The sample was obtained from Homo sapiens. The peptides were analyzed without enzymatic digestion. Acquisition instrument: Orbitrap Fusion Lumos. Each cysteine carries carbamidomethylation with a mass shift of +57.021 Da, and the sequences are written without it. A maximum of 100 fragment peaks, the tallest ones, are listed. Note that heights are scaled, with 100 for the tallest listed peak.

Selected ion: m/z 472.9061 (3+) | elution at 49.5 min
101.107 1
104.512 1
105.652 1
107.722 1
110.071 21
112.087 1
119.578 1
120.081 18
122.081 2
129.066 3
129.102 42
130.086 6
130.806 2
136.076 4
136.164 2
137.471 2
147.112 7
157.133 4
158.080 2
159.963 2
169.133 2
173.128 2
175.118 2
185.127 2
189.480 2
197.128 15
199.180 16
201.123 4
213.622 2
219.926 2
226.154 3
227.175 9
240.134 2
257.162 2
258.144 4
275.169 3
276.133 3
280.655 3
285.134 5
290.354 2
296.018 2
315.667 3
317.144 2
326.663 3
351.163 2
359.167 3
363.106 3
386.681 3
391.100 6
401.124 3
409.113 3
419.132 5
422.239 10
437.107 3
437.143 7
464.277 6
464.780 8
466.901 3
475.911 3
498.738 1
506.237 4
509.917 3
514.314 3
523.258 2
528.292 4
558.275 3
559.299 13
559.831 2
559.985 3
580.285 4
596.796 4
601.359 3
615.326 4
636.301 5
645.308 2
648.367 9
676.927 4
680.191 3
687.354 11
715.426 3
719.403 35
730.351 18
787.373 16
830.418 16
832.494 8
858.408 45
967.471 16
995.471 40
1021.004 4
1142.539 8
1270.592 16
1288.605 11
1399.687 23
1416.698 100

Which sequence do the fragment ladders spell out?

Precursor m/z = 472.9061, charge = 3+, neutral mass = 1415.696 Da.

y ladder, starting at 19.018 for water plus a proton, read from the C-terminus:
y1 147.112: +128.094 = K
y2 275.169: +128.057 = Q
y3 422.239: +147.070 = F
y4 559.299: +137.060 = H
y 687.354: +128.055 = a gap that may be Q, or A + G (this step gives no order)
Delta mass, final y ion to intact peptide (MH+): 729.35 = an unresolved gap

b series, N-terminal residue first, counted from a proton (1.007):
b 528.292: +527.285 = an unresolved gap
b 615.326: +87.034 = S
b 730.351: +115.025 = D
b 787.373: +57.022 = G
b 858.408: +71.035 = A
b 995.471: +137.063 = H
b 1142.539: +147.068 = F
b 1270.592: +128.053 = Q
What is left from the last b ion to MH+ less water: 128.10 = K

Combined: {527.285}SDGAHFQK. These steps give only the mass of each gap.

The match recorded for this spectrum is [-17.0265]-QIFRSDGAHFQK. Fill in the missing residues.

527.285: [-17.0265]-QIFR, 527.286 by calculation
Whole peptide: calculated 1415.695 Da, measured 1415.696.

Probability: 0.99
Annotated peaks: prec = 1416.698 | b8 = 858.408 | y1-H2O = 129.102 | b9 = 995.471 | Imm-H = 110.071 | b6 = 730.351 | Imm-F = 120.081 | b11 = 1270.592 | a9 = 967.471 | b7 = 787.373 | a8 = 830.418 | a2 = 197.128 | y4 = 559.299 | y6 = 687.354 | y3 = 422.239 | b10 = 1142.539 | y1 = 147.112 | y1-NH3 = 130.086 | b4 = 528.292 | y2-NH3 = 258.144 | b5 = 615.326 | y10++ = 596.796 | FRSD internal = 506.237 | y2 = 275.169 | prec-H2O+++ = 466.901 | RSD internal = 359.167 | y5++ = 315.667 | y9++ = 523.258 | y2-H2O = 257.162 | Imm-R-NH3 = 112.087 | Imm-K = 101.107